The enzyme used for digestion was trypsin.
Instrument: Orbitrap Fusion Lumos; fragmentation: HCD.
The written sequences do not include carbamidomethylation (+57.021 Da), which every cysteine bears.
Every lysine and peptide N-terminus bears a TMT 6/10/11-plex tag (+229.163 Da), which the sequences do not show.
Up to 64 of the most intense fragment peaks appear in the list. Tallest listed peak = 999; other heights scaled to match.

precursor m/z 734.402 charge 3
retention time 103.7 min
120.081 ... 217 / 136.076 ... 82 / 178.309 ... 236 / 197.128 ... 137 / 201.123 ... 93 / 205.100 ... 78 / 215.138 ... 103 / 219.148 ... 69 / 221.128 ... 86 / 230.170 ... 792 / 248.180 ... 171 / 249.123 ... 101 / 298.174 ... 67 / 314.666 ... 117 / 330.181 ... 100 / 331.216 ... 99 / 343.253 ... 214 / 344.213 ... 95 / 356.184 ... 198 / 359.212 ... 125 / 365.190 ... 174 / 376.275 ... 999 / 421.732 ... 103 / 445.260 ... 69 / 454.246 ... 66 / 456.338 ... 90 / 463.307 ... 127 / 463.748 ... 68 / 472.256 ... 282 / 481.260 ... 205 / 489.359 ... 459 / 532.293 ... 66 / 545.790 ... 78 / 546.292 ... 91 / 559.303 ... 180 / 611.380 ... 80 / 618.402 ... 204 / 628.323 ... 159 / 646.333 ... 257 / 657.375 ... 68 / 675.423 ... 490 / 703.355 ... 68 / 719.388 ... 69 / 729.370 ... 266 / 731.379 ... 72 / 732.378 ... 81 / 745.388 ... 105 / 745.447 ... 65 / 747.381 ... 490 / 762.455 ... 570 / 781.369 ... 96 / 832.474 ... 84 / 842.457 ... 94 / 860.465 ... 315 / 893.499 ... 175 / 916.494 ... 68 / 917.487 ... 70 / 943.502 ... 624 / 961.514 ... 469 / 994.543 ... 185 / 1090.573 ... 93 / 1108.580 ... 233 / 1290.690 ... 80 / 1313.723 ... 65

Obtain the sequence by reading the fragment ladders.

The neutral mass of the precursor (m/z 734.402, 3+) is 2200.184 Da.

Starting from water plus a proton (19.018), the y series reads from the C-terminus:
y1 376.275: +357.257 = K(+229.16)
y2 489.359: +113.084 = L/I
y3 618.402: +129.043 = E
y4 675.423: +57.021 = G
y5 762.455: +87.032 = S
y6 893.499: +131.044 = M
y7 994.543: +101.044 = T
From the final y ion to the full peptide (MH+): 1206.65 = residues not identified by this step

Take a proton (1.007) as the start and read the b series from the N-terminus:
b1 344.213: +343.206 = N with the terminal +229.16
b2 445.260: +101.047 = T
b3 559.303: +114.043 = N
b4 646.333: +87.030 = S
b5 747.381: +101.048 = T
b6 860.465: +113.084 = L/I
b7 961.514: +101.049 = T
b8 1108.580: +147.066 = F

b 1108.580 plus y 994.543 differs from the neutral mass plus two protons by 99.08 = V

The matching peptide is NTNSTLTFVTMSGELK; 2200.182 Da is its calculated mass. Telling L from I takes more than these masses.

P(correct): 99%
Fragment assignments:
  376.28 y1
  489.36 y2
  618.40 y3
  675.42 y4
  762.46 y5
  893.50 y6
  994.54 y7
  344.21 b1
  445.26 b2
  559.30 b3
  646.33 b4
  747.38 b5
  860.47 b6
  961.51 b7
  1108.58 b8
  628.32 b4-H2O
  729.37 b5-H2O
  842.46 b6-H2O
  943.50 b7-H2O
  1090.57 b8-H2O
  1290.69 b10-H2O
  719.39 a5
  832.47 a6
  197.13 int. TL-H2O
  201.12 int. VT
  215.14 int. TL
  221.13 int. TF-CO
  249.12 int. TF
  120.08 imm F
  230.17 tag ion